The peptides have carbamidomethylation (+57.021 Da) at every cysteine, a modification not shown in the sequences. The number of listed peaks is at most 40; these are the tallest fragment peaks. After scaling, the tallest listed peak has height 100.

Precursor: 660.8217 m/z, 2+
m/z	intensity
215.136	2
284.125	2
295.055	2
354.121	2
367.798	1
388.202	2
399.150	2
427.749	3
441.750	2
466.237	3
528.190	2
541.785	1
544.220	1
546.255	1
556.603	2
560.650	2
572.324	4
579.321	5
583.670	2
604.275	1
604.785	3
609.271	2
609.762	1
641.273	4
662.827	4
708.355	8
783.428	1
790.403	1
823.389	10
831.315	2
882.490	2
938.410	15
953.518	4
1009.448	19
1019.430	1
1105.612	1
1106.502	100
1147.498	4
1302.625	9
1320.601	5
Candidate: LTPADDELYQR (99%)
Precursor mass error: -5.2 ppm; Matched intensity: 72%; Cleavages seen: 8 of 10; Organism: Bos taurus; Neutral mass: 1319.629 Da
What each peak is:
m/z 215.14: b2+
m/z 399.15: internal PADD
m/z 466.24: y3+
m/z 528.19: internal PADDE
m/z 579.32: y4+
m/z 604.28: y10++
m/z 641.27: internal PADDEL
m/z 708.36: y5+
m/z 823.39: y6+
m/z 938.41: y7+
m/z 1009.45: y8+
m/z 1106.50: y9+

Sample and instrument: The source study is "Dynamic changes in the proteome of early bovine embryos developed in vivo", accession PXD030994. The sample comes from Bos taurus. Sample details: strain: Holstein (donor dams); material: pooled embryos; setting: developed in vivo; time: blastocyst. Protein cleavage by trypsin. These spectra were measured on timsTOF Pro.